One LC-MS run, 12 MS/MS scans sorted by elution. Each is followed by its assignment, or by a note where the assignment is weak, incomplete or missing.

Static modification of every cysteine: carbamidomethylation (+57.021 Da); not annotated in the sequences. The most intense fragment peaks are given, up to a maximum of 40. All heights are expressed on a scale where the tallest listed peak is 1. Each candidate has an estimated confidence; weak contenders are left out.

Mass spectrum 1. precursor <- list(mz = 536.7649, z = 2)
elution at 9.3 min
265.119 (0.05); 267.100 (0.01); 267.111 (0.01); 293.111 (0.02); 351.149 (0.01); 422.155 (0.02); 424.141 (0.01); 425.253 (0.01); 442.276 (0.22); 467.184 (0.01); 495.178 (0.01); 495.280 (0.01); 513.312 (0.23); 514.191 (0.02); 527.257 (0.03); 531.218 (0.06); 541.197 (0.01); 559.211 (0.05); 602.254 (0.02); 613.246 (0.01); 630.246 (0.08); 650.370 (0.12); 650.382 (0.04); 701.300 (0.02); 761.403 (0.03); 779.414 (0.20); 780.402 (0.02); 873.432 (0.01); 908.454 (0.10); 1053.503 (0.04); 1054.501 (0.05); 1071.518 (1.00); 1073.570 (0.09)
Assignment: no confident match

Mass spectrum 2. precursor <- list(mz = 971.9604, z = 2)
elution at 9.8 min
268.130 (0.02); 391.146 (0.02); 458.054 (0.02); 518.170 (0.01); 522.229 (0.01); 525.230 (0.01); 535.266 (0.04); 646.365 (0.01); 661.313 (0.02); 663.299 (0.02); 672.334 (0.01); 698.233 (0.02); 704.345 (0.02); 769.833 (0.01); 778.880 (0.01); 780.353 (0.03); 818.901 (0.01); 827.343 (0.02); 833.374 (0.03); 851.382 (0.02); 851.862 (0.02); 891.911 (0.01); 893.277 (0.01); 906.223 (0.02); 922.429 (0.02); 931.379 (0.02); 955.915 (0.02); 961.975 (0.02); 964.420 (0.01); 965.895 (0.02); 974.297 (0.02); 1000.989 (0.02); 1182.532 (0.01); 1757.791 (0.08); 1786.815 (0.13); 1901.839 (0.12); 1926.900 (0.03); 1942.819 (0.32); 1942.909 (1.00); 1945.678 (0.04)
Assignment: none found

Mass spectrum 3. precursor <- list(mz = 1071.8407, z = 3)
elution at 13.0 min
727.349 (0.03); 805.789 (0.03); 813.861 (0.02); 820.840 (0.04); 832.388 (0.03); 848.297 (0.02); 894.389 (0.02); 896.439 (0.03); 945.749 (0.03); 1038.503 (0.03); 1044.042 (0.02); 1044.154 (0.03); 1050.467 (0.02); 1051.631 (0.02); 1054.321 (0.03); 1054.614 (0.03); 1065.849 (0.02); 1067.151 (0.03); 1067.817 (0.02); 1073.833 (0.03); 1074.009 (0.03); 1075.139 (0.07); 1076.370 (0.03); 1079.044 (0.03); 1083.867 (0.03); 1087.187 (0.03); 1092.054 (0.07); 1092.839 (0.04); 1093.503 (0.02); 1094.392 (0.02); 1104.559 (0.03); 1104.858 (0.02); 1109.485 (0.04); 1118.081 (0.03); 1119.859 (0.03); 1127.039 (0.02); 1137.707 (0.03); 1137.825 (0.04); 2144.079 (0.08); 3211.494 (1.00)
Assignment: no peptide assigned

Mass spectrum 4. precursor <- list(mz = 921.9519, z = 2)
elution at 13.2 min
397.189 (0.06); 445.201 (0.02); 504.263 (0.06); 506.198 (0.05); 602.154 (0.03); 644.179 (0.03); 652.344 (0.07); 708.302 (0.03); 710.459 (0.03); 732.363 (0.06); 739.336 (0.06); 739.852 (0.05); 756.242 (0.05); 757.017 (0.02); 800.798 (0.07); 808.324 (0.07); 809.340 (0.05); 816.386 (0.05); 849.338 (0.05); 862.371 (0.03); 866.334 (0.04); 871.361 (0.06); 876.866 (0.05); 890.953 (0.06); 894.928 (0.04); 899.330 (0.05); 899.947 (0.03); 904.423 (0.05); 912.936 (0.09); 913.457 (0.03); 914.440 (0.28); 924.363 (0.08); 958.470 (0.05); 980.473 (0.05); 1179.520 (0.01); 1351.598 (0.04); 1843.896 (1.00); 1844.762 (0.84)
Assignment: none found

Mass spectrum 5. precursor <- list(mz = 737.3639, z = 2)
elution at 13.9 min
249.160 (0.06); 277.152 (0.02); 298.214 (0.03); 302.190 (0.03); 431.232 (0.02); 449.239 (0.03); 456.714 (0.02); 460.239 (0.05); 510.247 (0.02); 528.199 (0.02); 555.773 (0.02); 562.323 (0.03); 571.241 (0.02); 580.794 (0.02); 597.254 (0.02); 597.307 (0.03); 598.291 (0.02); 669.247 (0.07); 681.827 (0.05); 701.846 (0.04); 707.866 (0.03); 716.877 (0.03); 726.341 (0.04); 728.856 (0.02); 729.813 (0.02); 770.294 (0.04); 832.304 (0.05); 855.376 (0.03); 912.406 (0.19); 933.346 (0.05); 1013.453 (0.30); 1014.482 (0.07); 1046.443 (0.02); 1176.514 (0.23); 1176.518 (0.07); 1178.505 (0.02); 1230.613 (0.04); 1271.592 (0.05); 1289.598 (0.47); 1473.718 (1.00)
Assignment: no peptide assigned

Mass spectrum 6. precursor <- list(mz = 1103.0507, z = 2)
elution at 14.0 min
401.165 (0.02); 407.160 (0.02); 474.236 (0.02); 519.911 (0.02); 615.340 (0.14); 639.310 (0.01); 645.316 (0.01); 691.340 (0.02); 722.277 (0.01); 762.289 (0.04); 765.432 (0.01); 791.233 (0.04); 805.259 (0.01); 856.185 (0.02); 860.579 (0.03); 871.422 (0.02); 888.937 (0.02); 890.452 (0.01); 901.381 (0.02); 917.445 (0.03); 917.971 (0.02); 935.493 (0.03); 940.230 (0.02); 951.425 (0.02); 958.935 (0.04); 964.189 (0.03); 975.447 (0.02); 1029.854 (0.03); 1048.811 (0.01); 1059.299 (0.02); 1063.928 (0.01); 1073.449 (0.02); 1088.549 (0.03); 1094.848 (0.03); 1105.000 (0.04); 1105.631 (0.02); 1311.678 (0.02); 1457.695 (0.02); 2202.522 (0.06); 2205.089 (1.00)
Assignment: unassigned

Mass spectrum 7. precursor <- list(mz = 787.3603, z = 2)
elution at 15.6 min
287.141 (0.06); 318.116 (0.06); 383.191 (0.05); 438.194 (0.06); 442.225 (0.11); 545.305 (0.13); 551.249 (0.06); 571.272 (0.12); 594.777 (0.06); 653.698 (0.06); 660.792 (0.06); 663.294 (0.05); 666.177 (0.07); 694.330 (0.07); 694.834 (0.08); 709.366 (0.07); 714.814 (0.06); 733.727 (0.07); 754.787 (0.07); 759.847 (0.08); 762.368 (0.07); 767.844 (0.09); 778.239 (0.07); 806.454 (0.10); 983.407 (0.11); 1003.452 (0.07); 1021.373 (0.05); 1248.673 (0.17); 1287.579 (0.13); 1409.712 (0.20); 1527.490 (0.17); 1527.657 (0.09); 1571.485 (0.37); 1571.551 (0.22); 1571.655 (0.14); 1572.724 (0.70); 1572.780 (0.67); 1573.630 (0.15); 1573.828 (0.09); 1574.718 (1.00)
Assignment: GEVIGDPDELDMQR, 0.50; other, 0.50
Fragment matches:
mz,ion
1003.452,y8
694.330,y12 2+
571.272,b6
694.834,y12 2+ M+1

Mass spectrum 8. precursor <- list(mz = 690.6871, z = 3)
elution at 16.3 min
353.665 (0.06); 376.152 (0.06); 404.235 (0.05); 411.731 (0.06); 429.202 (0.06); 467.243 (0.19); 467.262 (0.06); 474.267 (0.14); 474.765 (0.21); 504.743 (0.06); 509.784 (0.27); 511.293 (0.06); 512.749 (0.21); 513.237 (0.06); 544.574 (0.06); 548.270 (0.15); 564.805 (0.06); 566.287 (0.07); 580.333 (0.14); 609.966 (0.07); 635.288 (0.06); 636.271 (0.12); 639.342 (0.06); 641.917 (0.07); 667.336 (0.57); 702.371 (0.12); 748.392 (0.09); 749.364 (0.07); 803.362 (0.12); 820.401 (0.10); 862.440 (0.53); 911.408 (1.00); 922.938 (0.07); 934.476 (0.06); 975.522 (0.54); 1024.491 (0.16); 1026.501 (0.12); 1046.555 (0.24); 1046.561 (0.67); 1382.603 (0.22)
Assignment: unassigned

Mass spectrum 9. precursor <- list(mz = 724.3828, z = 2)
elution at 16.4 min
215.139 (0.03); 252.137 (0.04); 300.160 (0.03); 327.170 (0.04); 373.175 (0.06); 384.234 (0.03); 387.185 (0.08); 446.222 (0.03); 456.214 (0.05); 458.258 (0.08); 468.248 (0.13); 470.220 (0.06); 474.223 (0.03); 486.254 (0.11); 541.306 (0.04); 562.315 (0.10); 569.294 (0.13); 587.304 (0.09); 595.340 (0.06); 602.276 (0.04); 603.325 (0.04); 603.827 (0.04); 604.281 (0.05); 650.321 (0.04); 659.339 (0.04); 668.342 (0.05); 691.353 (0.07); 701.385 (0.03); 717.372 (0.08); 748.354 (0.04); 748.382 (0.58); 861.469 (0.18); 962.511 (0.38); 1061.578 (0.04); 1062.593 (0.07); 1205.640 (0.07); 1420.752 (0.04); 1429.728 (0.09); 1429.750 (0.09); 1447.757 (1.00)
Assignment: no reliable match

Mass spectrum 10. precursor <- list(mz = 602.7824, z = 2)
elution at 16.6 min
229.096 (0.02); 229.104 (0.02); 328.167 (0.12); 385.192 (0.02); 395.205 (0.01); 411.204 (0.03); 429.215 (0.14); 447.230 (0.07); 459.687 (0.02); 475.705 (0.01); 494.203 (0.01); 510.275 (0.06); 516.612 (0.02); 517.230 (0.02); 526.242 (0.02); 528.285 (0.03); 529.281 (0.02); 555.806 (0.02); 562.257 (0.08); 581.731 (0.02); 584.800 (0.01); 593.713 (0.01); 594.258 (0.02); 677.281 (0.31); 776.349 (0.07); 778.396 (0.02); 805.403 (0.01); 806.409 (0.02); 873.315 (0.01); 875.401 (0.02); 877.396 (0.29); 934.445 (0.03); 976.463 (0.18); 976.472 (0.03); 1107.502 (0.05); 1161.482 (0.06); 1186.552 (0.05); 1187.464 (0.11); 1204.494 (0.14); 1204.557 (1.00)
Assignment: no peptide assigned

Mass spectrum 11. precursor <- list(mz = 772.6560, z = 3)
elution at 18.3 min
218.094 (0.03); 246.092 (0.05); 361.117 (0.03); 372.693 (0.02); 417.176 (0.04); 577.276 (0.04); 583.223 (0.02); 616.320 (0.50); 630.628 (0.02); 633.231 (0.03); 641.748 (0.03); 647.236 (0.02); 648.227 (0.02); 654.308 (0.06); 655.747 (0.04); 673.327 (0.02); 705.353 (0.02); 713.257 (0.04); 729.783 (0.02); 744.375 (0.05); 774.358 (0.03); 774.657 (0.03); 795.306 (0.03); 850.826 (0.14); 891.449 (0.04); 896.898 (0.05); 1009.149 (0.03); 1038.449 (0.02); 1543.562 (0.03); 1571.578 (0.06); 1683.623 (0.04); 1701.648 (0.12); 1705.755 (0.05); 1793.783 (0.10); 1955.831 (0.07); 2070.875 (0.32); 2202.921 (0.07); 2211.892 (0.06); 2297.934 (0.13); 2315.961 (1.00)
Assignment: no reliable match

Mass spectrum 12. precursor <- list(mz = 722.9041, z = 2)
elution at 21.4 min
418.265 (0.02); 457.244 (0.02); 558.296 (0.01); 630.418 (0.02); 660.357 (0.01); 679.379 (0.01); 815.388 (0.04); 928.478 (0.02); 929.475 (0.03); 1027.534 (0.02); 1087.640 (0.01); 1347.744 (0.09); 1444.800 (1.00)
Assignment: unknown

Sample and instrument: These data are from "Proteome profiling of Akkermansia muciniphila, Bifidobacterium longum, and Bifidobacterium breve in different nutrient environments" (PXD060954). Sample organism: Akkermansia muciniphila ATCC BAA-835. Sample conditions: strain: ATCC BAA-835; treatment: monoculture; medium: BHI base medium; material: cell pellet; time: 24 h. The digestion used trypsin. The data come from timsTOF Pro.